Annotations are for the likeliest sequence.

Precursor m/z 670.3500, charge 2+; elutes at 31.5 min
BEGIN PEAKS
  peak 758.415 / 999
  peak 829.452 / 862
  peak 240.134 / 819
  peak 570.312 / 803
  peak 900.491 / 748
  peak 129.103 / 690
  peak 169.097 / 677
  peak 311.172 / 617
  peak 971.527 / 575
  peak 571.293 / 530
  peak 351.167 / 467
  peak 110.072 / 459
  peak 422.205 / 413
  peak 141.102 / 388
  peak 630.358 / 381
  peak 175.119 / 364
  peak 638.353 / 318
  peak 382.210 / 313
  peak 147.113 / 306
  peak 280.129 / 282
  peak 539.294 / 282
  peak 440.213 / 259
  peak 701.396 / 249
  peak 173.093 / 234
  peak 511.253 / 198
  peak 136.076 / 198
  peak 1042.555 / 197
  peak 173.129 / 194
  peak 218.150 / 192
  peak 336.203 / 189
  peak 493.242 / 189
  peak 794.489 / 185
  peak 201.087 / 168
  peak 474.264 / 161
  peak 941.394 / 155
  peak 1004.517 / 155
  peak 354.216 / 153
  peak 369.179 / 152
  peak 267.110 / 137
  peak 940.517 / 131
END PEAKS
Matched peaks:
147.113 → y1
218.150 → y2
474.264 → y5
630.358 → y7
701.396 → y8
758.415 → y9
829.452 → y10
900.491 → y11
971.527 → y12
1042.555 → y13
570.312 → y14^2
201.087 → b2
369.179 → b4
440.213 → b5
511.253 → b6
129.103 → y1-H2O
280.129 → b3-H2O
351.167 → b4-H2O
422.205 → b5-H2O
493.242 → b6-H2O
173.093 → a2
141.102 → internal-AP-CO
169.097 → internal-AP
240.134 → internal-APA
311.172 → internal-APAA
382.210 → internal-PAAAA
Best candidate: EAPAAAAGAGVNAAAK (confident)
Calculated monoisotopic mass: 1338.6892 Da
Precursor error: -2.8 ppm
Explained intensity: 77%
Bond coverage: 11 of 15
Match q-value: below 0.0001
Protein: Major facilitator superfamily permease (Esi_0060_0100, D8LQU2)
Position in protein: 193-208
Organism: Ectocarpus siliculosus
Precursor neutral mass: 1338.685 Da
Order not shown by the fragments: E1-A2, G10-V11, N12-A14

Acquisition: Sampled organism(s): Ectocarpus siliculosus. Conditions of this sample: strain: Ec32; material: histones from isolated nuclei; extract: acid-extracted histones, SDS-PAGE gel band, protease digest. Digestion was done with trypsin. Precursors were fragmented using HCD; instrument: Q Exactive HF-X.